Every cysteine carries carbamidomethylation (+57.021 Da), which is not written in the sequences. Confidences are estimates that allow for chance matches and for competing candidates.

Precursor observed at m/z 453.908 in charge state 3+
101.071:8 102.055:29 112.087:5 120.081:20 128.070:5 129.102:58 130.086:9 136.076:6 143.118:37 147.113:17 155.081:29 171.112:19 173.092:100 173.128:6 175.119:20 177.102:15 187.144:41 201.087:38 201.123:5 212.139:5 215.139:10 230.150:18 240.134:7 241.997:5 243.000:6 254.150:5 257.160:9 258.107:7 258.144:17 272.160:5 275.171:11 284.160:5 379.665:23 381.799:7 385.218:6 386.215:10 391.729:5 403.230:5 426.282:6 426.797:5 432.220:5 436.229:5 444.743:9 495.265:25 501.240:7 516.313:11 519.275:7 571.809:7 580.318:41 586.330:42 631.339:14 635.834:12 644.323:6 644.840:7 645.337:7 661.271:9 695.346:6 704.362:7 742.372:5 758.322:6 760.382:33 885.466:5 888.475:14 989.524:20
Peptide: AEGITKEDLQQK 99%
Chemical formula: C57H98N16O22; Share of listed intensity explained: 70%; Cleavages seen: 11 of 11; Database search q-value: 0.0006
Marked peaks:
101.071 8 immonium Q
102.055 29 immonium E
112.087 5 ?
120.081 20 ?
128.070 5 ?
129.102 58 y(1)-H2O
130.086 9 y(1)-NH3
136.076 6 ?
143.118 37 internal GI-CO
147.113 17 y(1)
155.081 29 ?
171.112 19 internal GI
173.092 100 a(2)
173.128 6 ?
175.119 20 ?
177.102 15 ?
187.144 41 internal IT-CO
201.087 38 b(2)
201.123 5 ?
212.139 5 internal TK-H2O
215.139 10 internal IT
230.150 18 internal TK
240.134 7 ?
241.997 5 ?
243.000 6 ?
254.150 5 internal GIT-H2O
257.160 9 y(2)-H2O
258.107 7 b(3)
258.144 17 y(2)-NH3
272.160 5 internal GIT
275.171 11 y(2)
284.160 5 ?
379.665 23 ?
381.799 7 ?
385.218 6 y(3)-H2O
386.215 10 ?
391.729 5 ?
403.230 5 y(3)
426.282 6 ?
426.797 5 ?
432.220 5 ?
436.229 5 y(7)-NH3 2+
444.743 9 y(7) 2+
495.265 25 y(8) 2+
501.240 7 ?
516.313 11 y(4)
519.275 7 ?
571.809 7 y(10)-NH3 2+
580.318 41 y(10) 2+
586.330 42 ?
631.339 14 y(5)
635.834 12 y(11)-H2O 2+
644.323 6 ?
644.840 7 y(11) 2+
645.337 7 y(11) 2+ isotope
661.271 9 ?
695.346 6 ?
704.362 7 ?
742.372 5 y(6)-H2O
758.322 6 ?
760.382 33 y(6)
885.466 5 ?
888.475 14 y(7)
989.524 20 y(8)

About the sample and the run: Proteins were proteolysed with trypsin. Instrument: Q Exactive HF.